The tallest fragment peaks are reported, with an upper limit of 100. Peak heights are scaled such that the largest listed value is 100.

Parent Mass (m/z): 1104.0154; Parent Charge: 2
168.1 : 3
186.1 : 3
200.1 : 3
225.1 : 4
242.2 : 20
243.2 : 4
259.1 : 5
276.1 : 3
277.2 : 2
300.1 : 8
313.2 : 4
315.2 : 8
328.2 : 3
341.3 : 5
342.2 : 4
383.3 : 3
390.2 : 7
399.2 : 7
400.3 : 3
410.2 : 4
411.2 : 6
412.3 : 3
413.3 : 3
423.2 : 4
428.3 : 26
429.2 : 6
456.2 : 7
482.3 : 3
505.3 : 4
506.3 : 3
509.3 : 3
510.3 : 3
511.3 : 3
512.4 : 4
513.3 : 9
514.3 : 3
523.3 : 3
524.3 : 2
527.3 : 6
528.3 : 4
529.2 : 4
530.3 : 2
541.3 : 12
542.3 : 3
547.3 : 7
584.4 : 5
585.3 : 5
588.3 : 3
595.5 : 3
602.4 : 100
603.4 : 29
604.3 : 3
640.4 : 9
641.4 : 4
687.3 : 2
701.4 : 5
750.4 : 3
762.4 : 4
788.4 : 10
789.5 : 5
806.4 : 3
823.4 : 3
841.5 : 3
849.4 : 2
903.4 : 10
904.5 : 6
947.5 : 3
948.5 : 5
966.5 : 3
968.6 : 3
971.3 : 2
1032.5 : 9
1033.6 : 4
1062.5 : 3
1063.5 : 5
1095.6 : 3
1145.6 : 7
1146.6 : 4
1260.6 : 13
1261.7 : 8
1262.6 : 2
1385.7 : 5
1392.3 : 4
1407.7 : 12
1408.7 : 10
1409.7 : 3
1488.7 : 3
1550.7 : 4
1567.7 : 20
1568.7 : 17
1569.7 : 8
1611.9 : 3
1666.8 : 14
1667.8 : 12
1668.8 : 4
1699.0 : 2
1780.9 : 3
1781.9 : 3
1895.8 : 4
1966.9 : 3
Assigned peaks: 276.1 = y2 | 390.2 = y3 | 505.3 = y4 | 602.4 = y5 | 701.4 = y6 | 788.4 = y7 | 903.4 = y8 | 1032.5 = y9 | 1145.6 = y10 | 1260.6 = y11 | 1407.7 = y12 | 1567.7 = y13 | 1666.8 = y14 | 242.2 = b2 | 313.2 = b3 | 428.3 = b4 | 541.3 = b5 | 640.4 = b6 | 947.5 = b8 | 1062.5 = b9 | 259.1 = y2-NH3 | 584.4 = y5-H2O | 585.3 = y5-NH3 | 1550.7 = y13-NH3 | 225.1 = b2-NH3 | 410.2 = b4-H2O | 411.2 = b4-NH3 | 523.3 = b5-H2O | 1488.7 = b13-H2O | 513.3 = a5 | 429.2 = b4 isotope | 542.3 = b5 isotope | 603.4 = y5 isotope | 641.4 = b6 isotope | 789.5 = y7 isotope | 904.5 = y8 isotope | 1033.6 = y9 isotope | 1146.6 = y10 isotope | 1261.7 = y11 isotope | 1408.7 = y12 isotope | 1568.7 = y13 isotope | 1667.8 = y14 isotope
Best match: LQADIVC(+57.02)FDLEDSVPDNEK
Posterior probability: 99%
PTMs: carbamidomethylation on C7; Mass error: +2.8 ppm; Protein match: Citryl-CoA lyase (Nmar_1621, A9A639); Position in protein: 25-43; Measured neutral mass: 2206.016 Da; Order not shown by the fragments: L1-Q2, E18-K19

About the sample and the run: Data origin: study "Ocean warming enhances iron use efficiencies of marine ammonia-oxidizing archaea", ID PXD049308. Species: Nitrosopumilus maritimus SCM1. Sample details: strain: SCM1; material: whole cells; medium: trace metal clean medium with 1 mM ammonia. The proteins underwent trypsin digestion. For these measurements the instrument was Orbitrap Fusion. Fragments were measured at unit resolution, so match them within 0.5 m/z.